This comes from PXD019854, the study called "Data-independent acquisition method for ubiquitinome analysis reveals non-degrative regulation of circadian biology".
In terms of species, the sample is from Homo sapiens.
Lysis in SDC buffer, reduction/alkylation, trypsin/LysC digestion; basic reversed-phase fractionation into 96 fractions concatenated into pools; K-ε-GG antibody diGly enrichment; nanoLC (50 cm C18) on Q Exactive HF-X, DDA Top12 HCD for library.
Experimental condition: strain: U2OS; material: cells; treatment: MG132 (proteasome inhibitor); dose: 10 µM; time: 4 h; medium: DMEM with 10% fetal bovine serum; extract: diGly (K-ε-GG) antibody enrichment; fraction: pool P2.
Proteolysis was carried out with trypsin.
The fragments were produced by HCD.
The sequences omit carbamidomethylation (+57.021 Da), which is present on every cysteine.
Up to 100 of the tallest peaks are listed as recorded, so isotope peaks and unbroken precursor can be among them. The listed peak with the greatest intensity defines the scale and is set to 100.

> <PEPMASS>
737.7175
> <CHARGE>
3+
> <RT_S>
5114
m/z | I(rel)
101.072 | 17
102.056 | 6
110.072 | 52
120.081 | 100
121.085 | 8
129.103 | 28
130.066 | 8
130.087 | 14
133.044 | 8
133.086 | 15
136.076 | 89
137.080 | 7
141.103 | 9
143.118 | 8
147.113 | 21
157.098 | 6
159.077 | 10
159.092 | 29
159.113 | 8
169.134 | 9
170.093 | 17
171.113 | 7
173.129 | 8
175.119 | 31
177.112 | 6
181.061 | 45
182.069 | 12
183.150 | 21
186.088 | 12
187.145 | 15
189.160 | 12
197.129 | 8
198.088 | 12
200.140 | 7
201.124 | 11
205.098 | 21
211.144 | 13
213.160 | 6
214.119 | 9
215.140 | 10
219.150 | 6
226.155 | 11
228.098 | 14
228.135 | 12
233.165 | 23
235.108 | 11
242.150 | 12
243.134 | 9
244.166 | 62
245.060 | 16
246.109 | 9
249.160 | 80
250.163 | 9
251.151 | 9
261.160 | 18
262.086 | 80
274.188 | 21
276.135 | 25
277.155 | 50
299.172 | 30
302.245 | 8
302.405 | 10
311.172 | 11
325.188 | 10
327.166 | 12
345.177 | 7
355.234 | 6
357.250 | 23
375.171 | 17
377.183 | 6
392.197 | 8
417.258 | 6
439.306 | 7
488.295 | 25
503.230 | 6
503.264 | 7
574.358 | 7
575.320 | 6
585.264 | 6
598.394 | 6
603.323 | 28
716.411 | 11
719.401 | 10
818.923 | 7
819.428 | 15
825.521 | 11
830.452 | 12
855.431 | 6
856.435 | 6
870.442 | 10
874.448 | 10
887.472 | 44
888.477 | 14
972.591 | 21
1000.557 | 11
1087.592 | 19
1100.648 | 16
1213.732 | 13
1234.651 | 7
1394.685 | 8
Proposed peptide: IYLGQLECFSLGNLDAK[GG]R
Match confidence: 90%
PTMs: a diglycine remnant of ubiquitin on K17
Molecular formula: C97H155N27O30S
Calculated mass: 2210.1154 Da
Precursor error: +6.9 ppm
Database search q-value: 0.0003
Protein match: GDP-mannose 4,6 dehydratase (GMDS, O60547)
Residues: 230-247
Observed mass: 2210.131 Da
Residues the ladder does not order: I1-Y2, L3-Q5, L6-E7
Fragment annotation:
imm. Q: 101.07
imm. E: 102.06
imm. F: 120.08
imm. F isotope: 121.09
imm. C(cam): 133.04
imm. Y: 136.08
imm. Y isotope: 137.08
y1: 175.12
a2: 249.16
a2 isotope: 250.16
b2: 277.16
int(LGQ): 299.17
y2: 417.26
y3: 488.30
b5: 575.32
y4: 603.32
y5: 716.41
y6: 830.45
y7-NH3: 870.44
y7: 887.47
y7 isotope: 888.48
y8: 1000.56
y9: 1087.59
y10: 1234.65
y11: 1394.69
Likely co-fragmented peptide: NM[Oxidation]LQFNLQILPK, 2+, precursor 737.91. Ions: y1 147.11, y2 244.17, b2 262.09, y3 357.25, b3 375.17, b4 503.23, y5 598.39, y7 825.52, y8 972.59, y9 1100.65, y10 1213.73